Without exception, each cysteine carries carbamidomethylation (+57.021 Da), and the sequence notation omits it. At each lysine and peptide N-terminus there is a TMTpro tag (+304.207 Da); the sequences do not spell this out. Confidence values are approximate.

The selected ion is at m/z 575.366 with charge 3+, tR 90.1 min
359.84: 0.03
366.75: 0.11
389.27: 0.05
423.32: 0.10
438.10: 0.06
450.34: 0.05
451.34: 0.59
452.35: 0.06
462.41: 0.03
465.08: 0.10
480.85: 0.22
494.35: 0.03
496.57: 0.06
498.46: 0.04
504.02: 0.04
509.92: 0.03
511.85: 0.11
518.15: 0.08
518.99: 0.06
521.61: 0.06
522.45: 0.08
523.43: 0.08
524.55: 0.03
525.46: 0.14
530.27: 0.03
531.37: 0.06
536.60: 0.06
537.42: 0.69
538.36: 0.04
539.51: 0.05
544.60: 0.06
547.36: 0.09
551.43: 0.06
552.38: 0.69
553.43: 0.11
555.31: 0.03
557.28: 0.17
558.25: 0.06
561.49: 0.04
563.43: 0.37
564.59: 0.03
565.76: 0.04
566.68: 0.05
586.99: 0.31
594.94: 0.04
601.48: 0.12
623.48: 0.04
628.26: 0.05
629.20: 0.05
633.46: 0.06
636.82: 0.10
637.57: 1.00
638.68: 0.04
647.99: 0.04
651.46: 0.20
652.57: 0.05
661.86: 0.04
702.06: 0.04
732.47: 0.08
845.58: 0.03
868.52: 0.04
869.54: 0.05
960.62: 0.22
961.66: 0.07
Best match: INSILDIVTK - 0.99
Chemical formula: C66[13C]14H140N14[15N]4O22
Theoretical neutral mass: 1723.0741 Da
Explained intensity: 60%
Bonds covered: 6 of 9
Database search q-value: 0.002
Source protein: Raftlin-2 (RFTN2, Q52LD8)
Location: 56-65
Organism: Homo sapiens
Observed mass: 1723.076 Da
Order not fixed by the main ion series: I1-I4
Peak assignments:
366.75: b(4)^2
423.32: b(5)^2
451.34: y(1)
452.35: y(1)+i
480.85: b(6)^2
537.42: b(7)^2
552.38: y(2)
586.99: b(8)^2
601.48: b(3)-18
633.46: y(3)-18
637.57: b(9)^2
651.46: y(3)
652.57: y(3)+i
732.47: b(4)
845.58: b(5)
960.62: b(6)
961.66: b(6)+i

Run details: The sample was obtained from Homo sapiens. Sample details: material: retina (macular punch inferior to fovea); mixed in multiplex: post-mortem interval 12 h and 18 h, 7 donors; fraction: high pH fraction 40% acetonitrile. The digestion used trypsin. Spectra were recorded on Orbitrap Eclipse using CID fragmentation. Expect fragment mass errors of up to 0.5 m/z.